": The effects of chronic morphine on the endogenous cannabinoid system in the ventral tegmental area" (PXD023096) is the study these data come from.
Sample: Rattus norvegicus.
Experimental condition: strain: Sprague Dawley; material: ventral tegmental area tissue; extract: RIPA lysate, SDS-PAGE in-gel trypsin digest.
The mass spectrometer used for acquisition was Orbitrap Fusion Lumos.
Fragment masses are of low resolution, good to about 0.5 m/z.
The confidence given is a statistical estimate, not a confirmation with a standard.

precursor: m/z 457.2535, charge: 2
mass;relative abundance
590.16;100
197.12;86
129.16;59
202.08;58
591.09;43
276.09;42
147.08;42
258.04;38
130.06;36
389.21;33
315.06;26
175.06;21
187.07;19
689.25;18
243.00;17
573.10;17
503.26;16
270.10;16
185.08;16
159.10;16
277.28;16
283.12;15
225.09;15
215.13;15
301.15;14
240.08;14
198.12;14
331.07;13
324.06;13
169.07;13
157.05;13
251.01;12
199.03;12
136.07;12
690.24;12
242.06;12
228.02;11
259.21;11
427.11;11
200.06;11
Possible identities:
* [Ammonia-loss]-QIVSNLEK	50%
* [Ammonia-loss]-QLVSNLEK	50%
Mass alone cannot separate the I and L versions.
Measured neutral mass: 912.492 Da
Annotated peaks (best match): 129.16 y1-H2O | 147.08 y1 | 197.12 a2 | 225.09 b2 | 276.09 y2 | 324.06 b3 | 389.21 y3 | 503.26 y4 | 590.16 y5 | 591.09 y5 13C | 689.25 y6